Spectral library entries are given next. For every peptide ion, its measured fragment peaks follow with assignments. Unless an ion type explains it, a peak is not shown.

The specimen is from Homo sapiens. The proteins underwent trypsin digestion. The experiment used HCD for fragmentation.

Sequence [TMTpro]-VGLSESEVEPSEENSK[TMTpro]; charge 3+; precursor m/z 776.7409
> 157.0971 23 [internal PS-28];
> 167.0814 21 [internal PS-18];
> 185.0920 29 [internal PS];
> 189.0866 14 [internal SE-28];
> 199.0712 54 [internal SE-18];
> 217.0818 50 [internal SE];
> 229.1179 10 [internal EV];
> 296.1243 28 [internal EPS-18];
> 305.2151 36 [whole tag];
> 314.1345 22 [internal EPS];
> 328.1137 12 [internal ESE-18];
> 346.1240 14 [internal ESE];
> 404.2834 44 [b1];
> 443.1776 21 [internal EPSE];
> 451.3207 90 [y1];
> 461.3053 30 [b2];
> 538.3530 78 [y2];
> 546.3942 11 [a3];
> 547.7858 36 [y7^2+];
> 574.3892 89 [b3];
> 635.3707 14 [y3-17];
> 643.4106 23 [b4-18];
> 652.3952 70 [y3];
> 661.4208 50 [b4];
> 764.4109 13 [y4-17];
> 772.4560 12 [b5-18];
> 781.4372 39 [y4];
> 790.4623 67 [b5];
> 859.4854 40 [b6-18];
> 877.4937 37 [b6];
> 910.4789 20 [y5];
> 934.4573 13 [y14^2+];
> 978.5449 21 [a7];
> 988.5278 19 [b7-18];
> 989.5287 23 [b7-18 iso1];
> 997.5104 23 [y6];
> 1006.5374 100 [b7];
> 1077.5345 11 [y7-17];
> 1094.5657 60 [y7];
> 1095.5686 69 [y7 iso1];
> 1105.6061 29 [b8];
> 1106.6091 32 [b8 iso1];
> 1234.6484 32 [b9];
> 1235.6517 48 [b9 iso1]
Conf.: secure

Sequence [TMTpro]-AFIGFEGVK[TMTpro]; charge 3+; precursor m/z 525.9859
> 120.0805 100 [F immonium];
> 157.0971 1 [internal GV];
> 169.0606 2 [internal EG-18];
> 177.1022 13 [internal GF-28];
> 187.0712 2 [internal EG];
> 205.0972 5 [internal GF];
> 249.1234 3 [internal FE-28];
> 275.6995 1 [y2^2+];
> 277.1183 5 [internal FE];
> 305.2157 4 [whole tag];
> 334.1394 3 [internal GFE];
> 348.2580 3 [a1];
> 376.2530 18 [b1];
> 451.3216 59 [y1];
> 495.3268 5 [a2];
> 523.3217 41 [b2];
> 550.3900 8 [y2];
> 607.4114 30 [y3];
> 636.4056 20 [b3];
> 693.4268 71 [b4];
> 718.4424 4 [y4-18];
> 736.4538 6 [y4];
> 812.5001 6 [a5];
> 840.4951 11 [b5];
> 941.5412 1 [a6];
> 969.5373 3 [b6];
> 1026.5596 5 [b7]
Conf.: secure

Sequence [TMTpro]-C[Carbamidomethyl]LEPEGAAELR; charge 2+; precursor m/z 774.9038
> 112.0869 4 [R-17 immonium];
> 158.0922 9 [y1-17];
> 175.1187 43 [y1];
> 201.0869 4 [internal AE];
> 227.1024 7 [internal EP];
> 271.1761 8 [y2-17];
> 284.1240 11 [internal PEG];
> 288.2027 58 [y2];
> 305.2156 7 [whole tag];
> 329.1449 3 [internal EGAA];
> 355.1609 7 [internal PEGA];
> 426.1972 7 [internal PEGAA];
> 437.2517 8 [a1];
> 465.2458 25 [b1];
> 488.2821 4 [y4];
> 550.3353 6 [a2];
> 555.2397 10 [internal PEGAAE];
> 559.3203 4 [y5];
> 578.3292 18 [b2];
> 616.3395 49 [y6];
> 679.3776 9 [a3];
> 707.3717 70 [b3];
> 765.8985 4 [precursor-18^2+];
> 824.4238 4 [y8-18];
> 825.4078 13 [y8-17];
> 842.4345 100 [y8];
> 933.4684 9 [b5];
> 953.4629 3 [y9-18];
> 971.4783 15 [y9];
> 990.4890 7 [b6];
> 1061.5283 8 [b7];
> 1084.5607 19 [y10];
> 1132.5653 6 [b8];
> 1261.6027 10 [b9]
Conf.: secure